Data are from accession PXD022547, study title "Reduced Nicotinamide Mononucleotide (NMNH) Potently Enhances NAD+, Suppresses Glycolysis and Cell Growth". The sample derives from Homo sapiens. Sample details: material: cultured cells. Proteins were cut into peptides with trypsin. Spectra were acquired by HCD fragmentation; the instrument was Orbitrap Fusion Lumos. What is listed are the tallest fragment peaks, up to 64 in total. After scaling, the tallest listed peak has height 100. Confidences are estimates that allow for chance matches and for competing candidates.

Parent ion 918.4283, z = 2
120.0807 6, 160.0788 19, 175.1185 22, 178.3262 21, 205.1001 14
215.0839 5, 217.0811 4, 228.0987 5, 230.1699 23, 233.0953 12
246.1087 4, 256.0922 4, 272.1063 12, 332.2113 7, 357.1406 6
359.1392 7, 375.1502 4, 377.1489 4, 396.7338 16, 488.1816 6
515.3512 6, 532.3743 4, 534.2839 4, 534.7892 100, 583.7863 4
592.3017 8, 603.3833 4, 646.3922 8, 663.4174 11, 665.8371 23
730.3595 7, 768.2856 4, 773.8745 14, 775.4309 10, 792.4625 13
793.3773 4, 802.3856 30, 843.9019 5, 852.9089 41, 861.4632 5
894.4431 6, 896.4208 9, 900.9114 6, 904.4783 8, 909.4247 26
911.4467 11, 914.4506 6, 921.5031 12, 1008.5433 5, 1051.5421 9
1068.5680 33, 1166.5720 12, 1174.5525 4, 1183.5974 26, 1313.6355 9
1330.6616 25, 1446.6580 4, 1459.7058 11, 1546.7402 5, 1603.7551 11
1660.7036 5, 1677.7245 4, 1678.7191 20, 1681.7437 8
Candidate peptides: {"MTGSEFDFEEMK(+229.16)R": 0.99}
Chemical formula: C76[13C]4H123N18[15N]O26S2; Monoisotopic mass: 1834.8433 Da; Share of listed intensity explained: 78%; Backbone bonds with an ion: 12 of 12; Organism: Homo sapiens; Neutral mass: 1834.842 Da; Order taken from the database: none
Fragment annotation:
ion	m/z
immonium F	120.0807
y1	175.1185
a2	205.1001
b2-H2O	215.0839
int. SE	217.0811
int. TGS-H2O	228.0987
tag ion	230.1699
b2	233.0953
int. TGS	246.1087
b3-H2O	272.1063
b4-H2O	359.1392
int. TGSE	375.1502
b4	377.1489
b5-H2O	488.1816
y2-NH3	515.3512
y2	532.3743
y6^2	534.7892
y7-NH3^2	583.7863
y7^2	592.3017
y3-NH3	646.3922
y3	663.4174
y8^2	665.8371
y9^2	730.3595
b7	768.2856
y10^2	773.8745
y4-NH3	775.4309
y4	792.4625
y11-H2O^2	793.3773
y11^2	802.3856
y12-H2O^2	843.9019
y12^2	852.9089
y5-NH3	904.4783
precursor-H2O^2	909.4247
y5	921.5031
y6-NH3	1051.5421
y6	1068.5680
y7-NH3	1166.5720
y7	1183.5974
y8-NH3	1313.6355
y8	1330.6616
y9	1459.7058
y10	1546.7402
y11	1603.7551